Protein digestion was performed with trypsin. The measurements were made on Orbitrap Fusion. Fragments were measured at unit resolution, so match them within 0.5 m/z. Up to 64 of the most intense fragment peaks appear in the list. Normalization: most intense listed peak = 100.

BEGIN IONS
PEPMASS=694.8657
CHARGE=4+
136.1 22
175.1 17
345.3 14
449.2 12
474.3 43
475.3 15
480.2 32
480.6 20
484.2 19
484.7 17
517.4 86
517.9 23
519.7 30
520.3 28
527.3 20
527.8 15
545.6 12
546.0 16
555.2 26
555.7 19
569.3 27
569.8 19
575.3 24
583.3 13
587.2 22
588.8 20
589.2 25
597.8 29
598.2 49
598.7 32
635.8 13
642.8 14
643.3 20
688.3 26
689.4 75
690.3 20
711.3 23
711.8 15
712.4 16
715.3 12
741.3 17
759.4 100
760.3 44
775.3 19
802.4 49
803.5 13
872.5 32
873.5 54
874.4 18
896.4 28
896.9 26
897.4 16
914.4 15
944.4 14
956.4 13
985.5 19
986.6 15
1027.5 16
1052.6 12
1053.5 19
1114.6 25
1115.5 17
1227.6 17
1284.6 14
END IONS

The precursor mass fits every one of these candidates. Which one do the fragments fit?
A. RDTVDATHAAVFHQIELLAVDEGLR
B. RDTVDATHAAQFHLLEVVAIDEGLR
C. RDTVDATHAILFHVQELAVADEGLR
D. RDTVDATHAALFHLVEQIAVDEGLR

Option: A; peptide: RDTVDATHAAVFHQIELLAVDEGLR. Number of matched b and y ions: 27 for A, 15 for B, 13 for C and 18 for D.

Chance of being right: 0.99
Interpreted peaks: {"175.1": "y1", "345.3": "y3", "474.3": "y4", "589.2": "y5", "688.3": "y6", "872.5": "y8", "985.5": "y9", "1114.6": "y10", "1227.6": "y11", "802.4": "y22 3+", "587.2": "b5", "484.2": "b9 2+", "519.7": "b10 2+", "1284.6": "b12", "643.3": "b12 2+", "711.3": "b13 2+", "775.3": "b14 2+", "517.4": "b14 3+", "598.2": "b16 3+", "569.3": "b5-H2O or b11 2+", "741.3": "b7-H2O or y7-H2O", "759.4": "y7 or b7", "896.4": "b8 or b16 2+", "475.3": "y4 isotope", "986.6": "y9 isotope", "1115.5": "y10 isotope"}